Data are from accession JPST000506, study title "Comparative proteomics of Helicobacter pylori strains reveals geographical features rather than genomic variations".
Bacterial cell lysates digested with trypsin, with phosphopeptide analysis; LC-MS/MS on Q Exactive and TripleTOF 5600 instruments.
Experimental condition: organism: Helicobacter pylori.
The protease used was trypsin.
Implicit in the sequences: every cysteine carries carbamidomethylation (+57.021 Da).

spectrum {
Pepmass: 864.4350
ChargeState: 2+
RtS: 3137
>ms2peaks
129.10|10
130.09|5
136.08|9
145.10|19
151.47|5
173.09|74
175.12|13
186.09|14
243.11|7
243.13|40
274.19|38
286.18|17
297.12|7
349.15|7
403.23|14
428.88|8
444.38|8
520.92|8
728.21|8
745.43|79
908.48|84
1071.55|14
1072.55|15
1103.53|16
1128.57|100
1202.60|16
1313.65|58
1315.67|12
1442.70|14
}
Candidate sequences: {"TALEGQGYYGSVVEVR": 0.99}
Error: +1.6 ppm; Explained intensity: 85%; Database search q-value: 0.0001; Measured neutral mass: 1726.855 Da
Identified fragments: Imm-Y = 136.08, a2+ = 145.10, b2+ = 173.09, y1+ = 175.12, internal GQ = 186.09, internal GQG = 243.11, internal LE = 243.13, y2+ = 274.19, b3+ = 286.18, internal QGY = 349.15, y3+ = 403.23, y7+ = 745.43, y8+ = 908.48, y9+ = 1071.55, y9+ isotope = 1072.55, y10+ = 1128.57, y12+ = 1313.65, y13+ = 1442.70